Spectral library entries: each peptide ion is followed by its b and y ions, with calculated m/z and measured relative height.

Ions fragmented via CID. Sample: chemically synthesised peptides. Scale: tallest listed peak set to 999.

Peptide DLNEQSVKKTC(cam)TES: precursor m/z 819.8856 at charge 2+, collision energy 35
{336.140, 20}(y3+) {343.161, 81}(b3+) {427.208, 20}(y7++) {472.204, 192}(b4+) {496.171, 111}(y4+) {521.780, 10}(b9++) {572.304, 40}(b10++) {584.287, 141}(y10++) {597.218, 61}(y5+) {600.262, 71}(b5+)
{648.809, 151}(y11++) {652.319, 141}(b11++) {687.294, 131}(b6+) {702.843, 71}(b12++) {705.830, 525}(y12++) {725.313, 636}(y6+) {762.372, 999}(y13++) {767.364, 616}(b13++) {786.363, 81}(b7+) {853.408, 585}(y7+)
{914.458, 20}(b8+) {952.477, 262}(y8+) {1039.509, 535}(y9+) {1042.553, 333}(b9+) {1143.600, 192}(b10+) {1167.567, 141}(y10+) {1296.610, 71}(y11+) {1303.631, 61}(b11+) {1404.679, 10}(b12+) {1410.653, 30}(y12+)

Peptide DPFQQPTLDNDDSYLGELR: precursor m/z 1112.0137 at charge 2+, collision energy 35
{360.155, 43}(b3+) {417.246, 11}(y3+) {474.267, 129}(y4+) {488.214, 140}(b4+) {587.351, 107}(y5+) {616.273, 430}(b5+) {750.414, 54}(y6+) {804.381, 75}(y14++) {814.373, 32}(b7+) {837.446, 161}(y7+)
{868.410, 64}(y15++) {927.457, 183}(b8+) {932.440, 86}(y16++) {952.473, 97}(y8+) {1005.974, 183}(y17++) {1042.484, 75}(b9+) {1054.500, 107}(y18++) {1067.500, 75}(y9+) {1156.527, 32}(b10+) {1181.543, 193}(y10+)
{1271.554, 32}(b11+) {1296.570, 333}(y11+) {1386.581, 54}(b12+) {1409.654, 64}(y12+) {1510.702, 43}(y13+) {1607.755, 999}(y14+) {1636.676, 32}(b14+) {1735.813, 75}(y15+) {1749.760, 43}(b15+) {1935.824, 11}(b17+)

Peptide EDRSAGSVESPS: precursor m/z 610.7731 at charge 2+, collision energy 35
{203.103, 400}(y2+) {290.135, 230}(y3+) {308.638, 10}(b6++) {401.178, 90}(b3+) {401.688, 40}(b8++) {419.177, 90}(y4+) {466.209, 20}(b9++) {488.210, 40}(b4+) {488.738, 30}(y10++) {509.725, 140}(b10++)
{518.246, 100}(y5+) {546.252, 30}(y11++) {558.252, 559}(b11++) {559.247, 50}(b5+) {616.269, 10}(b6+) {662.299, 40}(y7+) {703.301, 110}(b7+) {733.336, 30}(y8+) {802.369, 270}(b8+) {820.368, 20}(y9+)
{931.412, 509}(b9+) {976.469, 10}(y10+) {1018.444, 999}(b10+)

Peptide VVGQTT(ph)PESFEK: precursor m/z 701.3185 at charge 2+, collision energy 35
{199.144, 50}(b2+) {256.166, 50}(b3+) {276.155, 70}(y2+) {368.679, 70}(y6++) {384.224, 180}(b4+) {423.224, 140}(y3+) {459.186, 60}(y7++) {485.272, 130}(b5+) {509.710, 90}(y8++) {510.256, 400}(y4+)
{573.739, 150}(y9++) {602.250, 979}(y10++) {639.298, 110}(y5+) {651.784, 979}(y11++) {666.286, 220}(b6+) {736.351, 999}(y6+) {892.381, 90}(b8+) {917.365, 370}(y7+) {979.413, 40}(b9+) {1018.413, 709}(y8+)
{1126.482, 70}(b10+) {1203.493, 729}(y10+) {1255.524, 110}(b11+) {1302.561, 10}(y11+)

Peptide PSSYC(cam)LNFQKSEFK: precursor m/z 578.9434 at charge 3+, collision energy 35
{185.092, 40}(b2+) {294.181, 260}(y2+) {435.187, 20}(b4+) {457.243, 50}(y7++) {510.256, 70}(y4+) {514.264, 50}(y8++) {570.806, 70}(y9++) {595.218, 50}(b5+) {638.351, 70}(y5+) {650.821, 160}(y10++)
{656.803, 20}(b11++) {708.302, 60}(b6+) {721.324, 330}(b12++) {732.353, 190}(y11++) {766.409, 90}(y6+) {775.869, 969}(y12++) {794.859, 30}(b13++) {819.385, 999}(y13++) {822.345, 60}(b7+) {913.478, 40}(y7+)
{969.413, 10}(b8+) {1027.521, 20}(y8+) {1097.472, 20}(b9+)